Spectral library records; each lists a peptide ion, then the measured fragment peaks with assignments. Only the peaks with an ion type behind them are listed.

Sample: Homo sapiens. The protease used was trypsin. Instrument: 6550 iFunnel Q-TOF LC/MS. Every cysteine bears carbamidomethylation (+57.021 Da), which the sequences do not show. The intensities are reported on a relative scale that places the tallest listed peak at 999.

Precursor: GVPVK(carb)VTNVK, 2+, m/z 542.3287
129.101 111 a2
147.112 13 y1
169.132 63 int. VP-CO
197.128 51 int. VP
201.121 23 int. VT
246.177 49 y2
368.226 72 int. PVK(carb)
455.765 166 y8-NH3 2+
461.272 53 y4
464.282 999 y8 2+
560.331 27 y5
623.380 28 b6
731.432 66 y6
927.558 84 y8
937.550 16 b9
Match probability: 0.90

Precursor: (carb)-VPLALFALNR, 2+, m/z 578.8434
115.085 30 a1
120.079 40 F immonium
143.083 68 b1
282.181 64 int. PLA
289.159 79 y2
353.214 59 b3
395.262 126 int. PLAL
424.252 127 b4
507.806 999 y9 2+
537.334 46 b5
620.349 128 y5
733.435 113 y6
804.471 145 y7
1014.600 38 y9
Match probability: 0.90